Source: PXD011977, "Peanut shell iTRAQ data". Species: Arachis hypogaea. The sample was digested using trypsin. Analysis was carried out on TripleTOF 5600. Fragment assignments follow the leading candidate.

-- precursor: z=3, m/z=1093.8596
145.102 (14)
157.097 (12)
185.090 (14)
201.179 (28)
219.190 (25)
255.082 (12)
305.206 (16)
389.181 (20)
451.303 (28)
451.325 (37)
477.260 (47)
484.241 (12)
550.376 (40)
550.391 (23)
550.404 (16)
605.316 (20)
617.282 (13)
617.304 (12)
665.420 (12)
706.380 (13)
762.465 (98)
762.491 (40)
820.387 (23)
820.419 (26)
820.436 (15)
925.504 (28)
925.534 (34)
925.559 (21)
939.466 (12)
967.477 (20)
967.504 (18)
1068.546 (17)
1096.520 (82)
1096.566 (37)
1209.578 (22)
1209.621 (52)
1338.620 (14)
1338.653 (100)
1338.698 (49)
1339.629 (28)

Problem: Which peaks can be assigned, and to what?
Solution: 451.325 = y(1) | 550.391 = y(2) | 665.420 = y(3) | 762.465 = y(4) | 925.534 = y(5) | 477.260 = b(2) | 605.316 = b(3) | 706.380 = b(4) | 820.419 = b(5) | 967.477 = b(6) | 1096.520 = b(7) | 1209.621 = b(8) | 1338.653 = b(9) | 157.097 = int(GV) | 389.181 = int(PSFG)

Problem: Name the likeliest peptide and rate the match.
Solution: (+304.21)-GDQTNFEIEPSFGVEASELYPDVK(+304.21)
Estimated confidence: 0.99

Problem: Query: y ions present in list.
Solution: y1, y2, y3, y4 and y5.

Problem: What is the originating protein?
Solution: NmrA-like domain-containing protein (Ahy_A08g037518, A0A445BR63), residues 276 to 299.

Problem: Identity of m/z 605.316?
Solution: m/z 605.316, ion b(3), the first 3 residues (GDQ), charge 1+.